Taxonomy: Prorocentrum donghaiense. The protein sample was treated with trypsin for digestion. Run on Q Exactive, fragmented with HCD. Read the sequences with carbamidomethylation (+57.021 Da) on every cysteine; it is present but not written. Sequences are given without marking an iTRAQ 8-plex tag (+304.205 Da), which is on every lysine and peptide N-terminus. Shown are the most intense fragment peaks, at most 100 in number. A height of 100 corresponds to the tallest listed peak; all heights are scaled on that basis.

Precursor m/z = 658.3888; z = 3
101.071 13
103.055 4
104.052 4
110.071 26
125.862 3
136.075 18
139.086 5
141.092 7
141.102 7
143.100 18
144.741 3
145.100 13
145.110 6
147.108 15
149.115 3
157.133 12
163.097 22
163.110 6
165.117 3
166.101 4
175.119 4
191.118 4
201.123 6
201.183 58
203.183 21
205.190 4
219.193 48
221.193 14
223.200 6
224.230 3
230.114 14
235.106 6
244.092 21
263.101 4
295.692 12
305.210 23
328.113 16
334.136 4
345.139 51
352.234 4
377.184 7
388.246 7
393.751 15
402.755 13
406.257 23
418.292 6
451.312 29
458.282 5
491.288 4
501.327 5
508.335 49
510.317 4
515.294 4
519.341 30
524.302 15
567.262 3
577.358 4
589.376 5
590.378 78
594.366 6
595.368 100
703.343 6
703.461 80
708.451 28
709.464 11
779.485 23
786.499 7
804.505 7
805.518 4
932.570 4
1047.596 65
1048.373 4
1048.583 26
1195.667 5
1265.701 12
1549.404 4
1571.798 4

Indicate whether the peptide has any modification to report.
No, there is none to report.

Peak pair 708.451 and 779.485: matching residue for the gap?
The gap comes to 71.034. The residue that fits is alanine (A), residue mass 71.037.

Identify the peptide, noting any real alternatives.
TIAITQDFAISGK
Confidence: 99%

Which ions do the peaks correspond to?
101.071 → imm. Q
201.123 → int(IS)
230.114 → int(TQ)
235.106 → int(DF-28)
244.092 → int(QD)
263.101 → int(DF)
305.210 → whole tag
334.136 → int(DFA)
345.139 → int(TQD)
406.257 → b1
451.312 → y1
501.327 → b2-18
508.335 → y2
519.341 → b2
577.358 → y3-18
590.378 → b3
595.368 → y3
703.461 → b4
708.451 → y4
779.485 → y5
786.499 → b5-18
804.505 → b5
932.570 → b6
1047.596 → b7
1265.701 → b9

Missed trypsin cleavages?
The peptide contains none.